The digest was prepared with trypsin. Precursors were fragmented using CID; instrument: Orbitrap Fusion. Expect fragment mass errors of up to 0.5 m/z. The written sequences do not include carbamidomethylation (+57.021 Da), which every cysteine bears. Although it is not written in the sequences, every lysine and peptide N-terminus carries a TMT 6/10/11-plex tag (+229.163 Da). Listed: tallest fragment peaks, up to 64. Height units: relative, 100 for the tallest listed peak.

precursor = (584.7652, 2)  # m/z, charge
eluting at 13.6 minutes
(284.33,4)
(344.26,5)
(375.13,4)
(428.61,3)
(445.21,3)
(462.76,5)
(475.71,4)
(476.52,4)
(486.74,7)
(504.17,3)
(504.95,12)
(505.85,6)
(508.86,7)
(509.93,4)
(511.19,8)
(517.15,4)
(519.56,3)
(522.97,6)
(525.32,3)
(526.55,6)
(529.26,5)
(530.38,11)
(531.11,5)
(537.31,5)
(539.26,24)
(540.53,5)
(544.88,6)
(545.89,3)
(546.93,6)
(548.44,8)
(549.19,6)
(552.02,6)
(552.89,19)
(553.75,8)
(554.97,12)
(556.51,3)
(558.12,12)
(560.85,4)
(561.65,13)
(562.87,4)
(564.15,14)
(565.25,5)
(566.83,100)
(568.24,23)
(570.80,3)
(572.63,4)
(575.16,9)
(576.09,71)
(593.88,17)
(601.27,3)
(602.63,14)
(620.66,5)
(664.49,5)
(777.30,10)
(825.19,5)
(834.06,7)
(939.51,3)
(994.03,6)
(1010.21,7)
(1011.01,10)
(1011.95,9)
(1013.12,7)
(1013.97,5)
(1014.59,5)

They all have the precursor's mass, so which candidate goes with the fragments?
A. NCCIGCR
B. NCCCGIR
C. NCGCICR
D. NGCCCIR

Candidate A.

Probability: 0.98
Interpreted peaks: [(504.17, "b2"), (504.95, "y4"), (777.30, "b4"), (825.19, "y6"), (834.06, "b5")]